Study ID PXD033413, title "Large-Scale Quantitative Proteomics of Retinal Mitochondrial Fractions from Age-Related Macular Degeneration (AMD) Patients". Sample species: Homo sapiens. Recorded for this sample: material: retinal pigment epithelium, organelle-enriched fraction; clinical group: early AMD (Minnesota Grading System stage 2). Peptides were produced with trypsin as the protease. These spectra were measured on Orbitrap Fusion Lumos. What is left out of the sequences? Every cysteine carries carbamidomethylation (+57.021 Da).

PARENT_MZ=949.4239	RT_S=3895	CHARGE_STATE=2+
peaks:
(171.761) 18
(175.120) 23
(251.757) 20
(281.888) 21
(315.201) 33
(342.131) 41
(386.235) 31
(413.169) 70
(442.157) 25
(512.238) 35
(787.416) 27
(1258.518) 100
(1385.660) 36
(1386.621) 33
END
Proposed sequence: DPEAVKPDDWDEDAPAK (probable, 90%)
Elemental formula: C82H120N20O32; Share of listed intensity explained: 67%; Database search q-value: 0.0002; Protein: Calnexin (CANX, P27824); Taxon: Homo sapiens; Observed mass: 1896.833 Da; Termini: one end was not made by the enzyme
Fragment annotation:
315.20 → y3 +PAK
386.24 → y4 +A
1258.52 → y11
1386.62 → y12 +K
342.13 → b3 +DPE
413.17 → b4 +A
512.24 → b5 +V